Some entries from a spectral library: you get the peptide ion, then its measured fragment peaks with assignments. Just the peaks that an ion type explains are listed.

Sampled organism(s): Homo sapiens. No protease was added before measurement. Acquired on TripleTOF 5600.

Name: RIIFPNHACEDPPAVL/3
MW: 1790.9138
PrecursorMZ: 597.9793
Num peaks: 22
110.070 15 immonium H
132.097 11 y1
195.110 11 int. PP
231.167 25 y2
383.276 8 b3
475.269 13 b8^2
502.343 7 a4
530.340 17 b4
648.803 55 b11^2
697.342 33 b12^2
713.452 6 a6
741.437 21 b6
781.381 45 b14^2
830.920 10 b15^2
850.508 8 a7
878.499 21 b7
949.553 7 b8
1278.600 18 b11-18
1296.615 100 b11
1393.652 24 b12
1490.736 15 b13
1561.736 42 b14
Confidence: very strong, 99%